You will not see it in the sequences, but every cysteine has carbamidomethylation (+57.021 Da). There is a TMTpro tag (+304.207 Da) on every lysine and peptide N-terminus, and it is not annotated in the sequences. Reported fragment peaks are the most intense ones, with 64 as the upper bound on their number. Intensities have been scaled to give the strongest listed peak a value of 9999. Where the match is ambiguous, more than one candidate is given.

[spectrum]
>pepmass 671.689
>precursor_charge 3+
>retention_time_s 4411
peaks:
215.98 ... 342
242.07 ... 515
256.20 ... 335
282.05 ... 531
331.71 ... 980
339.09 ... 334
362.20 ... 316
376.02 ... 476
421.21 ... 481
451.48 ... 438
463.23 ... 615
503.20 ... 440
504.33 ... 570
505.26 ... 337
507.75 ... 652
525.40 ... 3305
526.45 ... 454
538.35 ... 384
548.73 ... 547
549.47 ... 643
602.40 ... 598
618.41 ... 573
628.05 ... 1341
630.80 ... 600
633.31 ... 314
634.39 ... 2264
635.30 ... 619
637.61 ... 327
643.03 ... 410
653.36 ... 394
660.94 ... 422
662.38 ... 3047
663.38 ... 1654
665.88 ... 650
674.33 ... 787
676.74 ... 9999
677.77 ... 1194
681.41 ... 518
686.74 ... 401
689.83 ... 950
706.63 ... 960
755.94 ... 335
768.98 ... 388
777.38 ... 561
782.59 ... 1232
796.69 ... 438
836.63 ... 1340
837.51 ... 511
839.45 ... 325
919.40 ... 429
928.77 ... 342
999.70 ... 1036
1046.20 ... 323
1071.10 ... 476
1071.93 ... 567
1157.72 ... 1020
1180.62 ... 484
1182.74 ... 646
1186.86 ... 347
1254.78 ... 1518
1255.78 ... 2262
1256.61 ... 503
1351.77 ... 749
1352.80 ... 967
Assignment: GYHPPSAYYAVSQLR
Reliability: firm
Calculated monoisotopic mass: 2012.0441 Da | Cleavages seen: 9 of 14 | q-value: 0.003
Labelled peaks: 331.71 b(3)++ | 362.20 b(1)+ | 525.40 b(2)+ | 526.45 b(2)+ M+1 | 602.40 y(5)+ | 628.05 y(11)++ | 634.39 a(3)+ | 662.38 b(3)+ | 663.38 b(3)+ M+1 | 676.74 y(12)++ | 706.63 b(10)++ | 755.94 b(11)++ | 836.63 y(7)+ | 837.51 y(7)+ M+1 | 999.70 y(8)+ | 1157.72 y(10)+ | 1254.78 y(11)+ | 1351.77 y(12)+

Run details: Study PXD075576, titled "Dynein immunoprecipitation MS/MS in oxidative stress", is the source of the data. This one is from Homo sapiens. Enzyme used for proteolysis: trypsin. The peptide ions were fragmented by HCD; the mass spectrometer was Orbitrap Eclipse. The fragment scans are low resolution (about ±0.5 m/z).